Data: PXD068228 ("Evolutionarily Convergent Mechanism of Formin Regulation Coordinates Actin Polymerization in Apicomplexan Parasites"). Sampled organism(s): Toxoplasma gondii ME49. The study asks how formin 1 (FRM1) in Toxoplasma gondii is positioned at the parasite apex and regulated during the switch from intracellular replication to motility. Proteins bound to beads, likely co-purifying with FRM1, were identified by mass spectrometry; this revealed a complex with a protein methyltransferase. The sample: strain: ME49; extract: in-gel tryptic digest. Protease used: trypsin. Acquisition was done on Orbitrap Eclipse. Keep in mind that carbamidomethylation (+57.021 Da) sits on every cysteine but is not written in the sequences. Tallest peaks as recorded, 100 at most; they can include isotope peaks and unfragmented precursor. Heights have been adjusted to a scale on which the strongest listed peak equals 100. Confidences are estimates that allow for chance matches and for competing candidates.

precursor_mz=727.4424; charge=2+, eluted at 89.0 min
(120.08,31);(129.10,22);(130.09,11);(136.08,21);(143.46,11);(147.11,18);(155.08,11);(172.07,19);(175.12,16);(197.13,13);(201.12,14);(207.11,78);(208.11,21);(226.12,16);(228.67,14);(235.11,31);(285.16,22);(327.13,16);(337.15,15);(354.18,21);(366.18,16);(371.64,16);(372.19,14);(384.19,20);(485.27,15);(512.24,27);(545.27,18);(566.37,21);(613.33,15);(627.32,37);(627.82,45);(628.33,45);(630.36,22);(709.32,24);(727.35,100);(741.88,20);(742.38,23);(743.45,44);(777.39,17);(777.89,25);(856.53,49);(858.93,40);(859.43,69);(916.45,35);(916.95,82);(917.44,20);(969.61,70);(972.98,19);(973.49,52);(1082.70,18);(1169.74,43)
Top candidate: GNISILLLQNGLAK
Estimated probability: 99%
Competing matches: none found
Modified residues: none
Elemental formula: C65H116N18O19
Precursor mass error: +2.6 ppm
Backbone bonds with an ion: 8 of 13
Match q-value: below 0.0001
Protein's organism: Toxoplasma gondii
Explained peaks: 969.61 (y9), 856.53 (y8), 743.45 (y7), 285.16 (b3), 630.36 (y6), 129.10 (y1-H2O), 354.18 (b4-H2O), 172.07 (b2), 147.11 (y1), 1082.70 (y10), 613.33 (y6-NH3), 485.27 (b5), 372.19 (b4), 201.12 (y2-NH3), 130.09 (y1-NH3)